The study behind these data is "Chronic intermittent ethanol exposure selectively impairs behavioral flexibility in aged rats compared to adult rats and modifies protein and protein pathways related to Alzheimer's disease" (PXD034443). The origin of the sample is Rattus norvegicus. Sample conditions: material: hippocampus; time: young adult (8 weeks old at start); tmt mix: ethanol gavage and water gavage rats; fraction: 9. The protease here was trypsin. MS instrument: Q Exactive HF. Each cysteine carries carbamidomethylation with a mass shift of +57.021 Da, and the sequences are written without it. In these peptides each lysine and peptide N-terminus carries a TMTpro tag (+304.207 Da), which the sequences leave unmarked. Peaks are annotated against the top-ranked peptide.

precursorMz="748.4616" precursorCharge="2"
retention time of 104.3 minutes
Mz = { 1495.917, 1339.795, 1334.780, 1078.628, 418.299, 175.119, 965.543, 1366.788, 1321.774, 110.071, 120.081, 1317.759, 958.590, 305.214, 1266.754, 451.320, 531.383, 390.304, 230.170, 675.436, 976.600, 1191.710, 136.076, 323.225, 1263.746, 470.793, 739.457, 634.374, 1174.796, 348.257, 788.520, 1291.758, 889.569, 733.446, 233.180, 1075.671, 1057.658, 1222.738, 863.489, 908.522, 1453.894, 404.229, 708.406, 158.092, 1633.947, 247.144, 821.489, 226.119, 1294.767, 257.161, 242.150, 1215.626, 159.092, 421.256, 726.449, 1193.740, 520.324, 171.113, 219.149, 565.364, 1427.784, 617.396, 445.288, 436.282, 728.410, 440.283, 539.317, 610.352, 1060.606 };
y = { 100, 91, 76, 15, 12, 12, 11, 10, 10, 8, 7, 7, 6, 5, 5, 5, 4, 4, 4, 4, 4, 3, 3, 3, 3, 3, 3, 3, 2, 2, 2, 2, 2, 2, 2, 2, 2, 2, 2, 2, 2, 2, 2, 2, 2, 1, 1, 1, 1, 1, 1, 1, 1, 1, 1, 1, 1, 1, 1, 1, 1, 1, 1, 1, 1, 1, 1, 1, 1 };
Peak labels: 175.119: y(1) +R; 421.256: y(3) +FV; 520.324: y(4) +V; 708.406: y(6) +TS; 821.489: y(7) +L; 908.522: y(8) +S; 965.543: y(9) +G; 1078.628: y(10) +L; 418.299: b(1) +L; 531.383: b(2) +L; 675.436: b(4) +GS; 788.520: b(5) +L; 889.569: b(6) +T; 976.600: b(7) +S; 1075.671: b(8) +V; 1222.738: b(9) +F; 158.092: y(1)-NH3; 257.161: y(2)-NH3; 404.229: y(3)-NH3; 1060.606: y(10)-H2O; 958.590: b(7)-H2O; 1057.658: b(8)-H2O; 390.304: a(1); 739.457: p-H2O++; 1495.917: p; 120.081: immonium F; 305.214: tag ion
Candidate: LLGSLTSVFVR
Reliability: confident, 99%
Modifications: only the fixed ones
Monoisotopic mass: 1494.9095 Da
Error: -0.5 ppm
Bond coverage: 10 of 10
Protein: Histone deacetylase (Hdac4, A0A8L2UKG8)
Species: Rattus norvegicus
Residues the ladder does not order: none